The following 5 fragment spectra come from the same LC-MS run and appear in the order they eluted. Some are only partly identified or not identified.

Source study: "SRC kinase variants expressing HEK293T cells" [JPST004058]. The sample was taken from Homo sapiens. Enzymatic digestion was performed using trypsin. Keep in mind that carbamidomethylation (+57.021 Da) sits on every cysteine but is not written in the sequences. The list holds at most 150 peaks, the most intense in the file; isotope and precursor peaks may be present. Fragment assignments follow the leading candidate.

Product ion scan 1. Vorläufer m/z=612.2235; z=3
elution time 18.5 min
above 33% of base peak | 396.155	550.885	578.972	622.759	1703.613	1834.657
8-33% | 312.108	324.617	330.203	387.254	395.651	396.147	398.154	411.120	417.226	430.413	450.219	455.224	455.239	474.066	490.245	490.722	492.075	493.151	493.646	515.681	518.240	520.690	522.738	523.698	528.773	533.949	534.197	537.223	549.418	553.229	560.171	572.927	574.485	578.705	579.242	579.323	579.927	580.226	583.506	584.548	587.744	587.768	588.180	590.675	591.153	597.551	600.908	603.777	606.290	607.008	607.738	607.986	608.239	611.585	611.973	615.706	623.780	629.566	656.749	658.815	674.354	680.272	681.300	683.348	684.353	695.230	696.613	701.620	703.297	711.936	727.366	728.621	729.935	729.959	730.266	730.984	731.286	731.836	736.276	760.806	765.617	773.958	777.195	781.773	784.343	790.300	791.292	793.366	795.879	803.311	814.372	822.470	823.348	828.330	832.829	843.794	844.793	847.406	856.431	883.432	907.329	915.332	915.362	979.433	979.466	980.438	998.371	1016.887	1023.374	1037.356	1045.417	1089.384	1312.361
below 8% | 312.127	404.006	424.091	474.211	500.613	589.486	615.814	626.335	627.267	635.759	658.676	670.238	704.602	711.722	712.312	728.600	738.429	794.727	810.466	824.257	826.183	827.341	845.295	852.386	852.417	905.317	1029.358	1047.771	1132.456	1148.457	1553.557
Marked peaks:
ion	m/z
y4	450.219
y6	790.300
y6^2	395.651
y7	905.317
y10^2	622.759
y13	1703.613
b4	591.153
y13-NH3^2	843.794
p	1834.657
Leading candidate: MSY[Phospho]EPNKDPY[Phospho]GSMR
ID confidence: 50%
Other candidates: MS[Phospho]YEPNKDPY[Phospho]GSMR, 40%
From protein: AT-rich interactive domain-containing protein 1A (ARID1A, O14497)
Position in protein: 1224-1237
Taxon: Homo sapiens
Neutral mass: 1833.649 Da

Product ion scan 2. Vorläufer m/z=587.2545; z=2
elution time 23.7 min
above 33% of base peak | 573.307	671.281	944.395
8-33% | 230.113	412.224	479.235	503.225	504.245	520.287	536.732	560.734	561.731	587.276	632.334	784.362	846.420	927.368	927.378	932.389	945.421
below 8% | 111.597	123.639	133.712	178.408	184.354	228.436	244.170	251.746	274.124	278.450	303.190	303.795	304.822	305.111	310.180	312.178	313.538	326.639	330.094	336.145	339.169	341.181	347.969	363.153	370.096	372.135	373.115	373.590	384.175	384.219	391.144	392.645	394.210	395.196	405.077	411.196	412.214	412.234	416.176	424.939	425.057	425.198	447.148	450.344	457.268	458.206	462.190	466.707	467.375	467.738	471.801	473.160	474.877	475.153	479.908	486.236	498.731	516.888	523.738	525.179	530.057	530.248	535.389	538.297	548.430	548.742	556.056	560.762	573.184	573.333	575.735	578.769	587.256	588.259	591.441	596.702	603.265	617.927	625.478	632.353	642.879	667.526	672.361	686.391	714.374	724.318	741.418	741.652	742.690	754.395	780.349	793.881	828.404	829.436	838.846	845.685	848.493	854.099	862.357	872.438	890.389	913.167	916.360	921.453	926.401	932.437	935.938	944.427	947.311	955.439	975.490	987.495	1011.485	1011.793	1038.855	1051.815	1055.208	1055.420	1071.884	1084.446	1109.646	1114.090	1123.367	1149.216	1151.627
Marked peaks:
ion	m/z
y2	244.170
y5	671.281
y5^2	336.145
y6	784.362
y7	944.395
y8^2	536.732
b2	230.113
b4	503.225
y5-H3PO4	573.307
y6-H3PO4	686.391
y6-NH3^2	384.175
y7-H3PO4	846.420
y7-NH3	927.368
y8-NH3	1055.420
b3-H2O	372.135
b3-NH3	373.115
p^2	587.256
internal CI	274.124
internal PYS[Phospho]P	525.179
Leading candidate: TQCIPYS[Phospho]PK
ID confidence: 99%
Modifications: phosphorylation on S7
Elemental formula: C48H77N12O18PS
Calculated mass: 1172.4937 Da
From protein: TATA box-binding protein-associated factor RNA polymerase I subunit D (TAF1D, Q9H5J8)
Position in protein: 34-42
Taxon: Homo sapiens
Neutral mass: 1172.494 Da

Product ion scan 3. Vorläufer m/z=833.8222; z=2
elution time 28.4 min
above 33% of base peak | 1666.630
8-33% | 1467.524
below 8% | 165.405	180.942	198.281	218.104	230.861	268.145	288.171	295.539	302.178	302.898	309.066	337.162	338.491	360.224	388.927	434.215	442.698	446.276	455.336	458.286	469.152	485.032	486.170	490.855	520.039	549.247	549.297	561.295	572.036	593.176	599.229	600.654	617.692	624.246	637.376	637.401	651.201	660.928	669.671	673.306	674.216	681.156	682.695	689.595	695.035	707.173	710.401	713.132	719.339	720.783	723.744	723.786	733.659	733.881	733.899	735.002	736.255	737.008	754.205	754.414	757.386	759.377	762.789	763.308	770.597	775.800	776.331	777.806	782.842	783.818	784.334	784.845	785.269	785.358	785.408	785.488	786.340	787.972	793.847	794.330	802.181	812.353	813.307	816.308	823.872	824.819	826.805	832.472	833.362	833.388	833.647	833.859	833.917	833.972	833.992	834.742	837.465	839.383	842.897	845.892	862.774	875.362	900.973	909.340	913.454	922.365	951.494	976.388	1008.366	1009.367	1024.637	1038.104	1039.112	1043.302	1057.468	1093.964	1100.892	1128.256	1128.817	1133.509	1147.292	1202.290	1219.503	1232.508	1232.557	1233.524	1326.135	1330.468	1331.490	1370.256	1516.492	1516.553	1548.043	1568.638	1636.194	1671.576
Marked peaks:
ion	m/z
y5	561.295
y7	875.362
y10	1330.468
y11	1467.524
b3	337.162
b4	434.215
b5	549.247
y10-H3PO4	1232.508
b8-H3PO4	1008.366
p-H3PO4^2	784.845
p-H2O^2	824.819
p	1666.630
Leading candidate: AQHPDY[Phospho]S[Phospho]FGELSR
ID confidence: 60%
Other candidates: AQHPDY[Phospho]SFGELS[Phospho]R, 30%
From protein: Protein polybromo-1 (PBRM1, Q86U86)
Position in protein: 1399-1411
Taxon: Homo sapiens
Neutral mass: 1665.630 Da

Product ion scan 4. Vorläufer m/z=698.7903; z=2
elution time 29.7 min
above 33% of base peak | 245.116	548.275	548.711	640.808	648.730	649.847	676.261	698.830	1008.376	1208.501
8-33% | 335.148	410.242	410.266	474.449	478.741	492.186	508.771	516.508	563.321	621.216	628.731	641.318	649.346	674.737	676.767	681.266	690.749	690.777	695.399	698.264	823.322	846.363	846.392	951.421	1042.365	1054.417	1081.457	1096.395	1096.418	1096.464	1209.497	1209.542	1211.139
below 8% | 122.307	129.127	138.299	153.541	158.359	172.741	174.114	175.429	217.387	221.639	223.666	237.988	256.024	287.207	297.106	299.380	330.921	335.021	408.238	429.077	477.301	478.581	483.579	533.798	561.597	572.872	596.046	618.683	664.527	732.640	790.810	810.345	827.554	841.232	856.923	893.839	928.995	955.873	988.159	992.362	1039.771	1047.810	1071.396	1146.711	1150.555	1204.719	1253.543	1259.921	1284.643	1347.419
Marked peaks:
ion	m/z
y7	1008.376
y9	1208.501
b7	846.363
y9 iso1	1209.497
Leading candidate: STLSTY[Phospho]LEDCK
ID confidence: 80%
Neutral mass: 1395.566 Da

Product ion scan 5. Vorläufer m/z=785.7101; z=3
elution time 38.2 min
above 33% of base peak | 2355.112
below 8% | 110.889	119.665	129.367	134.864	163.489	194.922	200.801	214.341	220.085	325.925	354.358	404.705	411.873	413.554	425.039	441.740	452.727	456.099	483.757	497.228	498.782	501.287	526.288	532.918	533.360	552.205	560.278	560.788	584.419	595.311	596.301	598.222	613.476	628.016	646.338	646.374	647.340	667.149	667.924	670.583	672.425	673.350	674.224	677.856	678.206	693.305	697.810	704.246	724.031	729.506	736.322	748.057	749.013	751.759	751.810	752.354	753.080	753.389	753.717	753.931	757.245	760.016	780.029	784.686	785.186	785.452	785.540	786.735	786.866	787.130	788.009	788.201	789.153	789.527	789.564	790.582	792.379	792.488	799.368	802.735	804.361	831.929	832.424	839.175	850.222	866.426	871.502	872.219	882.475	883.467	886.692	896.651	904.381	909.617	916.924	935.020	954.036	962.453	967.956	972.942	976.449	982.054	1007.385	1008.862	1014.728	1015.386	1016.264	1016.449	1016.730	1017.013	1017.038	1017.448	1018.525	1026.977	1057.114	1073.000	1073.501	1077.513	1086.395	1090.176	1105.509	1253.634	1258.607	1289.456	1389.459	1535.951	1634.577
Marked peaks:
ion	m/z
y5	646.338
y7	882.475
y7^2	441.740
y14^2	831.929
y16^2	972.942
y17^2	1016.449
y18^2	1073.000
b5	526.288
b17^2	976.449
y15-H3PO4^2	866.426
b6-H3PO4	595.311
b17-NH3^2	967.956
p-NH3^3	780.029
p	2355.112
y5 iso1	647.340
y14^2 iso1	832.424
y18^2 iso1	1073.501
Leading candidate: LPISDS[Phospho]PPDTQEIHVIEQEK
ID confidence: 55%
Neutral mass: 2354.108 Da